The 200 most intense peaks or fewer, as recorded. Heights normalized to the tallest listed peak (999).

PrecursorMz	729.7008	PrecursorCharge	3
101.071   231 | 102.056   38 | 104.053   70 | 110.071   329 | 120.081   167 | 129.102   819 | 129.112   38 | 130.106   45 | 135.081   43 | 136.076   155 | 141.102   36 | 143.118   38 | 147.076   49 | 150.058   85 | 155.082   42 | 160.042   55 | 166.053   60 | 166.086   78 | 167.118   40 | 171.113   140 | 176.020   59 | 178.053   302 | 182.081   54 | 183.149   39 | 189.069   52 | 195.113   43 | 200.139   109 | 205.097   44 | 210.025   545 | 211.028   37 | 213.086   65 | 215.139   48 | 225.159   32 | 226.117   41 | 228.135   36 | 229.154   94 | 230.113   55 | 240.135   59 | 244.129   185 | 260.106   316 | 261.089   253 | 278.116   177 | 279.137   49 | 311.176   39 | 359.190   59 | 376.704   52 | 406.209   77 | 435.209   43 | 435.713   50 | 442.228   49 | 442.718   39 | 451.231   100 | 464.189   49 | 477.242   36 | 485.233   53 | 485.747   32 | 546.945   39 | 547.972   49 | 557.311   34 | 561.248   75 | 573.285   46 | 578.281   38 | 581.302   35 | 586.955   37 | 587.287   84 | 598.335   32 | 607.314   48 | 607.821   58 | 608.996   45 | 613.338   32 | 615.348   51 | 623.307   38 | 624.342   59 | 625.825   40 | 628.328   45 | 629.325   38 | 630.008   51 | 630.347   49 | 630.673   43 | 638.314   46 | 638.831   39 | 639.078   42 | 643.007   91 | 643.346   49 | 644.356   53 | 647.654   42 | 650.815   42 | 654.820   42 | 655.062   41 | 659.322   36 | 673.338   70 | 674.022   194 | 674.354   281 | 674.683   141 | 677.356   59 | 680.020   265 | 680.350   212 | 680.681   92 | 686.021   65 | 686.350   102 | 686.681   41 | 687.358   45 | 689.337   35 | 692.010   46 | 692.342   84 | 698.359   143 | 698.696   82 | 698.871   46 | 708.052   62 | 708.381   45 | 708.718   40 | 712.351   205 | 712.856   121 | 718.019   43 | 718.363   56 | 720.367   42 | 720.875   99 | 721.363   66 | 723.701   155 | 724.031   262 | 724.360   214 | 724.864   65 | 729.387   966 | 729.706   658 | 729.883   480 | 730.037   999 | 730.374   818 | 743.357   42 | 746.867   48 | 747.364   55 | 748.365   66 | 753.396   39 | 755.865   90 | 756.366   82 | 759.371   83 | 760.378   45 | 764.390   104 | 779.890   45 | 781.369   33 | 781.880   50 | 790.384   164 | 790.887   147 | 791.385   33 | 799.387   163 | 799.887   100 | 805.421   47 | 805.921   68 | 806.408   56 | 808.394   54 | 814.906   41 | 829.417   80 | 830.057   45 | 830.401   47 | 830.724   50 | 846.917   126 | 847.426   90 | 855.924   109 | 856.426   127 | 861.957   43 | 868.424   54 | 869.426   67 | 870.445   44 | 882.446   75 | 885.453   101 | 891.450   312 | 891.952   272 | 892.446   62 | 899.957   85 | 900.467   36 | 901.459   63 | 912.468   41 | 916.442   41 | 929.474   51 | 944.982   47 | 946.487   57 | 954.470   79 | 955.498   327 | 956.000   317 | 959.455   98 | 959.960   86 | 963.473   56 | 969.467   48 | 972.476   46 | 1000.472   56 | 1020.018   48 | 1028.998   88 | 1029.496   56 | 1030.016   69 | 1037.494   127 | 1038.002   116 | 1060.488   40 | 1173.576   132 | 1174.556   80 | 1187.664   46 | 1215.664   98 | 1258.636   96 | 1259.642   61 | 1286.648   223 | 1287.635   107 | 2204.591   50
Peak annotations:
* 150.058 = y1 +M
* 278.116 = y2 +Q
* 406.209 = y3 +K
* 477.242 = y4 +A
* 677.356 = y6 +SI
* 764.390 = y7 +S
* 901.459 = y8 +H
* 451.231 = y8++
* 814.906 = y15++
* 959.455 = y18++ +SSD
* 1037.494 = y20++ +GV
* 692.010 = y20+++
* 171.113 = b2 +IG
* 1173.576 = b12
* 587.287 = b12++
* 1286.648 = b13 +I
* 712.351 = b14++ +H
* 755.865 = b15++ +S
* 799.387 = b16++ +S
* 855.924 = b17++ +I
* 891.450 = b18++ +A
* 955.498 = b19++ +K
* 260.106 = y2-H2O
* 261.089 = y2-NH3
* 747.364 = y7-NH3
* 442.228 = y8-H2O++
* 442.718 = y8-NH3++
* 805.921 = y15-H2O++
* 806.408 = y15-NH3++
* 1000.472 = y19-NH3++
* 1028.998 = y20-NH3++
* 698.359 = b7-NH3
* 578.281 = b12-H2O++
* 746.867 = b15-H2O++
* 790.384 = b16-H2O++
* 846.917 = b17-H2O++
* 882.446 = b18-H2O++
* 946.487 = b19-H2O++
* 143.118 = a2
* 723.701 = p-H2O+++
* 724.031 = p-NH3+++
* 729.706 = p+++
* 226.117 = int GVS-H2O
* 244.129 = int GVS
* 359.190 = int SSIA
* 101.071 = imm. Q
* 104.053 = imm. M
* 110.071 = imm. H
* 129.112 = imm. R
* 692.342 = y20+++ 13C
* 712.856 = b14++ 13C
* 724.360 = p-NH3+++ 13C
* 730.037 = p+++ 13C
* 730.374 = p+++ 13C2
* 756.366 = b15++ 13C
* 790.887 = b16-H2O++ 13C
* 791.385 = b16-H2O++ 13C2
* 799.887 = b16++ 13C
* 847.426 = b17-H2O++ 13C
* 856.426 = b17++ 13C
* 891.952 = b18++ 13C
* 892.446 = b18++ 13C2
* 956.000 = b19++ 13C
* 959.960 = y18++ 13C
* 1029.496 = y20-NH3++ 13C
* 1038.002 = y20++ 13C
Candidates, best first:
* IGVSSDRGLC[+57.0215]GAIHSSIAKQM [99%]
Mods: carbamidomethylation on C10
Formula: C90H155N29O30S2
Theoretical neutral mass: 2186.0936 Da
Precursor error: -6.0 ppm
Share of listed intensity explained: 48%
Bonds covered: 13 of 20
Neutral mass: 2186.081 Da
Specificity: one end was not made by the enzyme
Stretches of unproven order: S4-D6, R7-A12

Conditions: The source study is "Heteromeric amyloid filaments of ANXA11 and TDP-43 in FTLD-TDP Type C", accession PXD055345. Material from Homo sapiens was analysed. The digesting enzyme was chymotrypsin. Mass spectrometer: Q Exactive Plus. Fragmentation method: HCD.